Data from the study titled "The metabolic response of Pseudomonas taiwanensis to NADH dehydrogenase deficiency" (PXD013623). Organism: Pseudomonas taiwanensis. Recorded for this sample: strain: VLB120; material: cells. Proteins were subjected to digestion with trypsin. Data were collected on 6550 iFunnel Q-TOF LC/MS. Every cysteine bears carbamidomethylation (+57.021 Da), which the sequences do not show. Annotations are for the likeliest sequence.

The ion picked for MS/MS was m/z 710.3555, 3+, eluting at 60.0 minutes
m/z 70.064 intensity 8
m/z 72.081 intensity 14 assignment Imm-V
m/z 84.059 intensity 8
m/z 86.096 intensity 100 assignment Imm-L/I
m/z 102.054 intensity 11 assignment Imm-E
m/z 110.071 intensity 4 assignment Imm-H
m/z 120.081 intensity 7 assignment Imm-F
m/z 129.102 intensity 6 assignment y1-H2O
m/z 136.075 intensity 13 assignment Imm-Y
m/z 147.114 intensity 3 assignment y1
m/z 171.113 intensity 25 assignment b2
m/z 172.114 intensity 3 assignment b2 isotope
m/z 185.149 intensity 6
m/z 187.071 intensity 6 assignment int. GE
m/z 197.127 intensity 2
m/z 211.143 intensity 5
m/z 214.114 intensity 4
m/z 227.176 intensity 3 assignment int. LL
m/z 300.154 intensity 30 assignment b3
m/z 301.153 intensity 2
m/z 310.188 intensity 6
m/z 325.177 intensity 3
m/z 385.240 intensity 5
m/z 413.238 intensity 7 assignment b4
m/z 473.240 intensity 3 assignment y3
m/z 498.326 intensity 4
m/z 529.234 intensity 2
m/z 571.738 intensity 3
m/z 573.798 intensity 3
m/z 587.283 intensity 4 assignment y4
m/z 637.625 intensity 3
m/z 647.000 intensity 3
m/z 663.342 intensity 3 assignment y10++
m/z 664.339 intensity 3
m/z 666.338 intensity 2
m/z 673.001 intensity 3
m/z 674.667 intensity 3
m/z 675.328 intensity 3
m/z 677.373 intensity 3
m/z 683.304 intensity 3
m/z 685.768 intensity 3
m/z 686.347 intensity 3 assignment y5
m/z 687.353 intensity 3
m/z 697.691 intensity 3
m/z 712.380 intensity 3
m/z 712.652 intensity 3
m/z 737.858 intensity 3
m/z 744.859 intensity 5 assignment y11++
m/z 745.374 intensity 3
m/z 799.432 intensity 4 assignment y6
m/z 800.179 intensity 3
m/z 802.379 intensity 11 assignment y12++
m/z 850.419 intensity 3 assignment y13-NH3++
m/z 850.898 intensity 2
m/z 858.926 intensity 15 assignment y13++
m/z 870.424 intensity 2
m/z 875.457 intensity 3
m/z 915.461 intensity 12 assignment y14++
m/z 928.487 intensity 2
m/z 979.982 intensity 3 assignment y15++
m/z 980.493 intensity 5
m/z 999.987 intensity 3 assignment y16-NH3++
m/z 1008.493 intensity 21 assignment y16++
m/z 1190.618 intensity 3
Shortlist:
#1 LGELLDYHNFQLVNYYK 0.99
Elemental formula: C101H145N23O28
Calculated mass: 2128.0629 Da
Error: -8.6 ppm
Share of listed intensity explained: 72%
Bonds covered: 12 of 16
Protein match: Adenylosuccinate synthetase (purA, A0ABR6V2R2)
Position in protein: 162-178
Taxon: Pseudomonas taiwanensis
Observed mass: 2128.045 Da
Residues the ladder does not order: H8-Q11